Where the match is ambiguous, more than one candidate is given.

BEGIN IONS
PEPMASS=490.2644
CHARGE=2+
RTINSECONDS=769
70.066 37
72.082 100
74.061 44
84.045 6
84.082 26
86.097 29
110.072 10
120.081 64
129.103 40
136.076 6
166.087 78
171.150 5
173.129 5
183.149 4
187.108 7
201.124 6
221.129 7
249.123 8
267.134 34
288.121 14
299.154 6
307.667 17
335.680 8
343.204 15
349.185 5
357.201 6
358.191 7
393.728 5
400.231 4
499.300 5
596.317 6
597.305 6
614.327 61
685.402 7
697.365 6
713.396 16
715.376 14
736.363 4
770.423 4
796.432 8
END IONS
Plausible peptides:
1. KRDVDVTF (very high)
Modified residues: none; Monoisotopic mass: 978.5134 Da; Source protein: ATP synthase subunit delta (atpH, A0A0K2G789)
Identified fragments: {"y1 +F": 166.087, "y2 +T": 267.134, "b3 +KRD": 400.231, "b4 +V": 499.300, "b5 +D": 614.327, "b5++": 307.667, "b6 +V": 713.396, "b6++": 357.201, "y2-H2O": 249.123, "b5-H2O": 596.317, "b5-NH3": 597.305, "b5-NH3++": 299.154, "b7-H2O": 796.432, "a6": 685.402, "internal VT-CO": 173.129, "internal VT": 201.124, "immonium V": 72.082, "immonium T": 74.061, "immonium K-NH3": 84.082, "immonium F": 120.081}

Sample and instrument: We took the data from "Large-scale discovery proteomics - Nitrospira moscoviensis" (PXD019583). This one is from Nitrospira moscoviensis. Conditions of this sample: strain: M-1; genome: NZ_CP011801.1; material: cells; medium: NOB mineral salts medium with nitrite; setting: membrane bioreactor, steady state; extract: membrane protein fraction (DDM solubilised). Proteolytic enzyme: chymotrypsin. Instrument for these spectra: Q Exactive.